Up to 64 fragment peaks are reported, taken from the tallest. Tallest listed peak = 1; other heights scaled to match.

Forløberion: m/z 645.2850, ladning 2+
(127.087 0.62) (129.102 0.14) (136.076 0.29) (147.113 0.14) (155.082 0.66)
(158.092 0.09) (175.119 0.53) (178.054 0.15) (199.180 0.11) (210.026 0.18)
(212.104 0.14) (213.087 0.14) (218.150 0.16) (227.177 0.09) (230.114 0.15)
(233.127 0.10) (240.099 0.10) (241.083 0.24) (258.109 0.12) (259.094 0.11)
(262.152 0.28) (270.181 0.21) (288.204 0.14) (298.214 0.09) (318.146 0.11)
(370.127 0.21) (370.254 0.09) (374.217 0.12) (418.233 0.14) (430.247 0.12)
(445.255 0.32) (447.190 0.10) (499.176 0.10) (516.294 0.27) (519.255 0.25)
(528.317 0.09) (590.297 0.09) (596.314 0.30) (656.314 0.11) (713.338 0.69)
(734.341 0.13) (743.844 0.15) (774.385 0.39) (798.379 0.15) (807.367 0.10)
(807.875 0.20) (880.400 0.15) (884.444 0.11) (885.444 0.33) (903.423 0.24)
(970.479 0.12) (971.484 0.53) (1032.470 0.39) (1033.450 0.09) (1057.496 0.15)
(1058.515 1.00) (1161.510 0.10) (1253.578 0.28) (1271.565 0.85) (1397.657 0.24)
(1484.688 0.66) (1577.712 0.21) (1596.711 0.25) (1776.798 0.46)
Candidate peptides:
- QEEEEEAAAQR - 99%
Calculated monoisotopic mass: 1288.5531 Da; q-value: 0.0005; Species: Mus musculus
What each peak is:
| m/z | ion |
|---|---|
| 158.092 | y1-NH3 |
| 175.119 | y1 |
| 230.114 | a2 |
| 240.099 | b2-H2O |
| 241.083 | b2-NH3 |
| 258.109 | b2 |
| 370.127 | b3-NH3 |
| 374.217 | y3 |
| 445.255 | y4 |
| 499.176 | b4-NH3 |
| 516.294 | y5 |
| 774.385 | y7 |
| 903.423 | y8 |
| 1032.470 | y9 |
| 1161.510 | y10 |

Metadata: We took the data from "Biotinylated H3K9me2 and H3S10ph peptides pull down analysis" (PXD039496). Sample: Mus musculus. Sample details: strain: EGFP-SSC cell line; material: spermatogonial stem cell lysate; treatment: H3K9me2 peptide bait; time: 48 h differentiation co-culture; extract: biotin-streptavidin peptide pull-down, on-bead digest. Protein cleavage by trypsin. Instrument used: Orbitrap Fusion Lumos. Peaks come from MaxQuant's processed lists, in which most multiply charged fragments are given as 1+.